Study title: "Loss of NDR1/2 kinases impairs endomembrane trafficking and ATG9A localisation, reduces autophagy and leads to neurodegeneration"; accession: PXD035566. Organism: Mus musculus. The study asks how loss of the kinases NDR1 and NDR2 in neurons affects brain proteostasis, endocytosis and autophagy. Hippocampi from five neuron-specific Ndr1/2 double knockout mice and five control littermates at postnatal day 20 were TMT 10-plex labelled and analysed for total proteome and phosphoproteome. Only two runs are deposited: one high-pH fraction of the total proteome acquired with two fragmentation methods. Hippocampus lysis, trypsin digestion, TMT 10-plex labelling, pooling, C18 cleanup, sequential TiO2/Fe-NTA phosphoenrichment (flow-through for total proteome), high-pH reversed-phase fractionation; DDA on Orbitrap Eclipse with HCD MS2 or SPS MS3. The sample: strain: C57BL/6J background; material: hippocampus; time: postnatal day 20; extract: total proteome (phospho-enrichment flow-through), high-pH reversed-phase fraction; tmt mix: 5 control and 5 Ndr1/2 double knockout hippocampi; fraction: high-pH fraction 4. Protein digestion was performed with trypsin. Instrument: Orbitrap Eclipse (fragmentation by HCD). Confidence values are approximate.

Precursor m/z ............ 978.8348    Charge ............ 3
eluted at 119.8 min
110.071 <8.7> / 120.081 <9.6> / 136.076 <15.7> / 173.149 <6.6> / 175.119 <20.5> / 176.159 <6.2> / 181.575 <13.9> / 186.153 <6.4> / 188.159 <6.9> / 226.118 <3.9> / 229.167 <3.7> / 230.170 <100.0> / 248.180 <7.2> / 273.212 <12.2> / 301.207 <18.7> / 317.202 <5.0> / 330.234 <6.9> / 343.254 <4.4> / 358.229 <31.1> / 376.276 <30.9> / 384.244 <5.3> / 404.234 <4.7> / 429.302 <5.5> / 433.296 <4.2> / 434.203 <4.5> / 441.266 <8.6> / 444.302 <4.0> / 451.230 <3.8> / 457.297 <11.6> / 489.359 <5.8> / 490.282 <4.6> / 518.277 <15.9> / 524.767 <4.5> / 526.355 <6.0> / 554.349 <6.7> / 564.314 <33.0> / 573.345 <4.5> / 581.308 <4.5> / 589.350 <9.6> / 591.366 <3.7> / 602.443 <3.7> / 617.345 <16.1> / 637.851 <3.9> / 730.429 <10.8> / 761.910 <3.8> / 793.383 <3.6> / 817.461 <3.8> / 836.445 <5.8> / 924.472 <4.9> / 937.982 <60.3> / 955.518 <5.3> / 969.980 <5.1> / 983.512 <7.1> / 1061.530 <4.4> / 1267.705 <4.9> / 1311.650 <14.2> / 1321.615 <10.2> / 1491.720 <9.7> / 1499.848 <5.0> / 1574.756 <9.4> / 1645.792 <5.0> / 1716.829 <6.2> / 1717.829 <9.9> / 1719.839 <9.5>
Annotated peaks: 376.276 y1, 1267.705 y8, 317.202 b1, 404.234 b2, 518.277 b3, 617.345 b4, 730.429 b5, 817.461 b6, 1061.530 b8, 490.282 a3, 589.350 a4, 120.081 F immonium, 136.076 Y immonium, 230.170 cleaved tag
Proposed peptide: [TMT6plex]-SSNVLSEDQDSYLC[Carbamidomethyl]N[Deamidated]VTLFRK[TMT6plex] [80%] / something else [20%]
Observed mass: 2933.483 Da